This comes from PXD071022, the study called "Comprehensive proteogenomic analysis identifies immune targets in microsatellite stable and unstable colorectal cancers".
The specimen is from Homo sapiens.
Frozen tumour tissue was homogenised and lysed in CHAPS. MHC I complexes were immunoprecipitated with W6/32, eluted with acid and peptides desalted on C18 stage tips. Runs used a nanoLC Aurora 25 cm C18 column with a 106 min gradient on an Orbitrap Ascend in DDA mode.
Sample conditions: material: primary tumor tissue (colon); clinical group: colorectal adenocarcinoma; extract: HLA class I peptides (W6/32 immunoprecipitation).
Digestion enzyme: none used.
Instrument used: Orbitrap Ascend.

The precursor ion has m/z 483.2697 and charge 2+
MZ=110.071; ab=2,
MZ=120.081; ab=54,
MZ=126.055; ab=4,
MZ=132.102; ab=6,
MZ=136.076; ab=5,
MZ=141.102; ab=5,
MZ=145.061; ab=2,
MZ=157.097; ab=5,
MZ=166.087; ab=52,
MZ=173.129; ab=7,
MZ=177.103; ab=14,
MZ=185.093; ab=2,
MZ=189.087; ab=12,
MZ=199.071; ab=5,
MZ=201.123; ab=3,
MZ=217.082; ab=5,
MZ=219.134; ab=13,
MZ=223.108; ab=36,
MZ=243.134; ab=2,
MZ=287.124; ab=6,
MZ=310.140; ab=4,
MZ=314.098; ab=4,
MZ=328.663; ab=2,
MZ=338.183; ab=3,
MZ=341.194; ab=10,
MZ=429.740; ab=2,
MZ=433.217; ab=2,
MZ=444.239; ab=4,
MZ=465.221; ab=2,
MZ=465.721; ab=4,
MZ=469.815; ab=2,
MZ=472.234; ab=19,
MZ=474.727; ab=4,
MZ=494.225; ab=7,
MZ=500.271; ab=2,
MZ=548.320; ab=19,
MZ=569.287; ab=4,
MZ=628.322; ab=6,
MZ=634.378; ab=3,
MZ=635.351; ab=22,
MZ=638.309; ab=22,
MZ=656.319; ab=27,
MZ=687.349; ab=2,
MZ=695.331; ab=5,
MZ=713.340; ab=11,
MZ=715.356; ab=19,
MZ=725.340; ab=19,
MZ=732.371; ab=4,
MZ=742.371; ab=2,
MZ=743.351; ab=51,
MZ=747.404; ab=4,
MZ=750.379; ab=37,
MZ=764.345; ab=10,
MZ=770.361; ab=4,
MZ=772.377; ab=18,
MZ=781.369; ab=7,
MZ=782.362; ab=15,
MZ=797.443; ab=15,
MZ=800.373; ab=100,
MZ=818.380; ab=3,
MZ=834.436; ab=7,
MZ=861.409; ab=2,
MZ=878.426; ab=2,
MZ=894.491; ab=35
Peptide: APYKSVTSL
Confidence in the match: favoured
Also possible: APPPPISSSL, outside chance
The evidence is split between these peptides.
Peak annotations, assuming the first: y1 132.10 | y2 219.13 | y6 634.38 | y7 797.44 | y8 894.49 | b7 747.40 | b8 834.44 | y2-18 201.12 | a2 141.10 | Y immonium 136.08
Likely interfering peptide: SPRMPSSGF [z=2] - y1 166.09 | b2 185.09 | y2 223.11 | y3 310.14 | b3 341.19 | b4 472.23 | y5 494.23 | b5 569.29 | b6 656.32 | b7 743.35 | y7 781.37 | b8 800.37